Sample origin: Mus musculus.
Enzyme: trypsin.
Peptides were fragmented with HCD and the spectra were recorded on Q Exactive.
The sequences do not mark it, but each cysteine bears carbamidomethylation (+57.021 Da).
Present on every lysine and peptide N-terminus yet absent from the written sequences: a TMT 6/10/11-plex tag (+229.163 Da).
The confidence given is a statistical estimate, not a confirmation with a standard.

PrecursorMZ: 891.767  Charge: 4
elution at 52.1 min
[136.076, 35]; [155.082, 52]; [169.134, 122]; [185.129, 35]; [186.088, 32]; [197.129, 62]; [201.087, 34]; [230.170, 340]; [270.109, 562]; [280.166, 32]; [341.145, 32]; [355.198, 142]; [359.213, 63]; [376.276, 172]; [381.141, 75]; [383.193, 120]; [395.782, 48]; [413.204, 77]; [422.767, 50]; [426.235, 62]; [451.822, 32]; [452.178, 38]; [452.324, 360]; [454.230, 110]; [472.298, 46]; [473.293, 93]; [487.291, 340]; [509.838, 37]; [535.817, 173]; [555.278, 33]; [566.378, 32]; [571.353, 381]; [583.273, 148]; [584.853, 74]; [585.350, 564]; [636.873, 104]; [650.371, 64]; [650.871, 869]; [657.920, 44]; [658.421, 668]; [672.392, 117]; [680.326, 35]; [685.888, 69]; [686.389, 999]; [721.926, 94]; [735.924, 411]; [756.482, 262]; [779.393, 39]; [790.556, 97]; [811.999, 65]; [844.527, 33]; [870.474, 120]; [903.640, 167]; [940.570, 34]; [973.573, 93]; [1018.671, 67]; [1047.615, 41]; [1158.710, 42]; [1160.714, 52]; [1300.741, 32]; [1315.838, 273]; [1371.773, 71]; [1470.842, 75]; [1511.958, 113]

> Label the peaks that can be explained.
[(376.28, "y1 +K"), (790.56, "y3 +GK"), (395.78, "y3²⁺"), (903.64, "y4 +L"), (452.32, "y4²⁺"), (1018.67, "y5 +D"), (509.84, "y5²⁺"), (566.38, "y6²⁺ +L"), (1315.84, "y8 +PS"), (658.42, "y8²⁺"), (1511.96, "y10 +PV"), (756.48, "y10²⁺"), (571.35, "y12³⁺ +AE"), (1047.62, "y16²⁺"), (359.21, "b1 +E"), (844.53, "b3 +QK"), (422.77, "b3²⁺"), (973.57, "b4 +E"), (487.29, "b4²⁺"), (535.82, "b5²⁺ +P"), (585.35, "b6²⁺ +V"), (1300.74, "b7 +M"), (650.87, "b7²⁺"), (1371.77, "b8 +A"), (686.39, "b8²⁺"), (1470.84, "b9 +V"), (735.92, "b9²⁺"), (870.47, "b12²⁺ +PGD"), (812.00, "y11-H2O²⁺"), (155.08, "internal-PG"), (169.13, "internal-PV-CO"), (185.13, "internal-LA"), (197.13, "internal-PV"), (201.09, "internal-AE"), (270.11, "internal-PGD"), (383.19, "internal-PGDL"), (413.20, "internal-PSLD"), (454.23, "internal-PGDLA"), (583.27, "internal-PGDLAE"), (230.17, "whole tag")]

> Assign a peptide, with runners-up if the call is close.
EQKEPVMAVPGDLAEPVPSLDLGKK - secure, 99%

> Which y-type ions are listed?
y1, y3, y4, y5, y6, y8, y10, y12 and y16.

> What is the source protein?
Myozenin-3 (Myoz3, Q8R4E4), residues 5 to 29.

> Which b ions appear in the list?
b1, b3, b4, b5, b6, b7, b8, b9 and b12.

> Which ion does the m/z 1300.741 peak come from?
m/z: 1300.741 | Ion: b7 | Description: the first 7 residues (EQKEPVM), charge 1+